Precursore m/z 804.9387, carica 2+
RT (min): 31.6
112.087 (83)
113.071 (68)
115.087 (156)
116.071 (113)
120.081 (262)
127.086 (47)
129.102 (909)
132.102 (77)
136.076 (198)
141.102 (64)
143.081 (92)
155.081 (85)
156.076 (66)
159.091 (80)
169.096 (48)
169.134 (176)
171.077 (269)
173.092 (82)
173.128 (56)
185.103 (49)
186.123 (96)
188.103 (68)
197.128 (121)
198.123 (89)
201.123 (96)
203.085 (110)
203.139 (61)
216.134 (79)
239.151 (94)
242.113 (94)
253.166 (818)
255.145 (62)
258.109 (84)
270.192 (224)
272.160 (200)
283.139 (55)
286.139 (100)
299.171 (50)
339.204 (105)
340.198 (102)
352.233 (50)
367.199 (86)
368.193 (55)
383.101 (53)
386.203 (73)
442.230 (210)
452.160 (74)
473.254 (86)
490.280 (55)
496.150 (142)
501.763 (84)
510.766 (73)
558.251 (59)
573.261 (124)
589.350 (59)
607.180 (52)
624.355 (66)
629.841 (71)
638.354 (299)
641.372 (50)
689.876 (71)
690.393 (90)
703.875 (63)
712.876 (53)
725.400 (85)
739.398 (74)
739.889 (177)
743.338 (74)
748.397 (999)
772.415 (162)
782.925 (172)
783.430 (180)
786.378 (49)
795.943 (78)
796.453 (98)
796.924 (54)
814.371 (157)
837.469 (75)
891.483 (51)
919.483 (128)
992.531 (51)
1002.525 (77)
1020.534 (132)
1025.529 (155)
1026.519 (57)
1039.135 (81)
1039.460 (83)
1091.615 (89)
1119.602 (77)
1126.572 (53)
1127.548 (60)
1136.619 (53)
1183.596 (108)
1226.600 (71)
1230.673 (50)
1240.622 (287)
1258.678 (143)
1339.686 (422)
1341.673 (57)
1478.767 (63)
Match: IRVGGTGMFTVRMAL
Confidence: very strong, 99%
Lower-ranked matches: nothing close
PTMs: none | Molecular formula: C70H121N21O18S2 | Calculated monoisotopic mass: 1607.8640 Da | Error: -0.7 ppm | Explained intensity: 48% | Bonds covered: 14 of 14 | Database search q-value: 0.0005 | Precursor neutral mass: 1607.863 Da
Explained peaks: 132.102 y1+, 203.139 y2+, 490.280 y4+, 589.350 y5+, 690.393 y6+, 837.469 y7+, 1025.529 y9+, 1126.572 y10+, 1183.596 y11+, 1240.622 y12+, 1339.686 y13+, 748.397 y14++, 270.192 b2+, 641.372 b7+, 772.415 b8+, 919.483 b9+, 1020.534 b10+, 510.766 b10++, 1119.602 b11+, 638.354 b12++, 703.875 b13++, 739.398 b14++, 473.254 y4-NH3+, 1478.767 y14-NH3+, 739.889 y14-NH3++, 253.166 b2-NH3+, 352.233 b3-NH3+, 1002.525 b10-H2O+, 501.763 b10-H2O++, 1258.678 b12-NH3+, 629.841 b12-NH3++, 891.483 a9+, 992.531 a10+, 795.943 precursor-H2O++, 173.128 TV-CO internal, 201.123 TV internal, 203.085 MA internal, 112.087 imm(R-NH3), 120.081 imm(F)

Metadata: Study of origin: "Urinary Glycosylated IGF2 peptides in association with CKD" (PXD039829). Species sampled: Homo sapiens. The sample: material: urine; method: CE-MS/MS, Orbitrap Velos, positive mode, HCD. No enzymatic digestion preceded the measurement of these peptides.